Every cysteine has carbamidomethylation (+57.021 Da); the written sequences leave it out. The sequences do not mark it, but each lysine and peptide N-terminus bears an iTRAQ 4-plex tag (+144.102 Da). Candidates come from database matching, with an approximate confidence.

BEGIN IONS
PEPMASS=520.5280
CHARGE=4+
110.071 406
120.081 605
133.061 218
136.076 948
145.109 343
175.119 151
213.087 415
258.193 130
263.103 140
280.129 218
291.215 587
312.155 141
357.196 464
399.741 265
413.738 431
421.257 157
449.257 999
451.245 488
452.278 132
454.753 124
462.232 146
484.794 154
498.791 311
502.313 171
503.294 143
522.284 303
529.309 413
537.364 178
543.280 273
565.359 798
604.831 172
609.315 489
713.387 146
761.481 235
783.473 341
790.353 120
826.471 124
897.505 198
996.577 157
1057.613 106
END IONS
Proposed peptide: GFGHIGIAVPDVYSACK (prob. 99%)
PTMs: only the fixed ones; Chemical formula: C89[13C]6H147N23[15N]2O25S; Precursor mass error: -1.6 ppm; Matched intensity: 66%; Protein: Lactoylglutathione lyase (Glo1, Q9CPU0); Organism: Mus musculus; Observed mass: 2078.083 Da
Ions assigned:
291.215	y1
451.245	y2
522.284	y3
609.315	y4
543.280	b4
713.387	b6
357.196	b6 2+
826.471	b7
413.738	b7 2+
897.505	b8
449.257	b8 2+
996.577	b9
498.791	b9 2+
604.831	b11 2+
213.087	internal-PD
312.155	internal-VPD
421.257	internal-HIGI
110.071	immonium H
120.081	immonium F
136.076	immonium Y
145.109	intact tag

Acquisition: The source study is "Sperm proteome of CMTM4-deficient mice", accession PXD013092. The biological source of the sample is Mus musculus. Sample conditions: material: sperm; itraq mix: Cmtm4 knockout and wild type. Proteolytic enzyme: trypsin. The mass spectrometer used for acquisition was Q Exactive.